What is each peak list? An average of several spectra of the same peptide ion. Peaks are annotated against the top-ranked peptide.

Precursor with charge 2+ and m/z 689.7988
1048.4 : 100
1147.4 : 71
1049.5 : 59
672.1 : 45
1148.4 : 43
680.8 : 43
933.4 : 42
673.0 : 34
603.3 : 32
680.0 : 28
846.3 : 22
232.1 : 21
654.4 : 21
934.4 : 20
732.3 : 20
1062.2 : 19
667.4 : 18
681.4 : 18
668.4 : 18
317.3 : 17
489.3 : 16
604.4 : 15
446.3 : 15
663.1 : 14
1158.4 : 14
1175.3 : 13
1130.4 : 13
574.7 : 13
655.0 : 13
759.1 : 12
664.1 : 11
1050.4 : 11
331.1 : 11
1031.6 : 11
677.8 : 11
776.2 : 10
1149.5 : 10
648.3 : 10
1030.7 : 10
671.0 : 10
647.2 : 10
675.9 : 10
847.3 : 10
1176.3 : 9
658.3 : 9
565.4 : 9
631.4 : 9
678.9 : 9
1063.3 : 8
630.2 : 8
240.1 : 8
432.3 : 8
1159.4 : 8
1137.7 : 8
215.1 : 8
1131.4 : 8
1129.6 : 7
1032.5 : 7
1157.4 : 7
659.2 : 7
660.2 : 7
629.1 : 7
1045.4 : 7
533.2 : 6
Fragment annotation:
b2-NH3	215.1
b2	232.1
y3	317.3
b3	331.1
y4	432.3
b4	446.3
y5	489.3
b5	533.2
y6	603.3
y6 isotope	604.4
b6-H2O	629.1
b6-NH3	630.2
b6	647.2
y12++	654.4
precursor-H2O++	680.8
y7	732.3
b7	776.2
y8	846.3
y8 isotope	847.3
y9	933.4
y9 isotope	934.4
b10-NH3	1045.4
y10	1048.4
y10 isotope	1049.5
b10	1062.2
b10 isotope	1063.3
y11-H2O	1129.6
y11-NH3	1130.4
y11-NH3 isotope	1131.4
y11	1147.4
y11 isotope	1148.4
b11-H2O	1157.4
b11-NH3	1158.4
b11-NH3 isotope	1159.4
b11	1175.3
b11 isotope	1176.3
Best candidate: AC[+57.0215]VDSNENGDLGK
Reliability: secure, 99%
Intensity explained: 66% | Cleavages seen: 11 of 12 | Organism: Rattus norvegicus | Order taken from the database: G12-K13

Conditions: Taxonomy: Rattus norvegicus. Fragmentation mode: CID. Low-resolution MS/MS; allow 0.5 m/z on fragment masses.